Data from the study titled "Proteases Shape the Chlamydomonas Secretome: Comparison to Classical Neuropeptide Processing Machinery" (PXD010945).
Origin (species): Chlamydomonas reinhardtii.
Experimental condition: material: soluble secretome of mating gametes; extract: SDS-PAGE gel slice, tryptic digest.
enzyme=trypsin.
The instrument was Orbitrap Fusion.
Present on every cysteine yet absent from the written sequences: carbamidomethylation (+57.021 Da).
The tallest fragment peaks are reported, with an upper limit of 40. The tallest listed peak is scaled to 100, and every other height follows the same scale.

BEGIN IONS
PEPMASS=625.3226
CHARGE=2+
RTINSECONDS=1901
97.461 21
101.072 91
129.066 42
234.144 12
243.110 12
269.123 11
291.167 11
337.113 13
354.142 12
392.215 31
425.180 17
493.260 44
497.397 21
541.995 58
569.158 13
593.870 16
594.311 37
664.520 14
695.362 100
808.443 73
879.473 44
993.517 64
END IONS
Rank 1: GAQNALTTTTGSK, almost certain, 99%
PTMs: none
Chemical formula: C50H88N16O21
Calculated monoisotopic mass: 1248.6310 Da
Explained intensity: 78%
Bonds covered: 10 of 12
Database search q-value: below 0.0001
Residues whose order the peaks leave open: G1-A2, S12-K13
Fragment annotation:
234.14,y2
291.17,y3
392.22,y4
493.26,y5
594.31,y6
695.36,y7
808.44,y8
879.47,y9
993.52,y10
129.07,b2
354.14,b4-NH3
425.18,b5-NH3
101.07,a2
243.11,int(QN)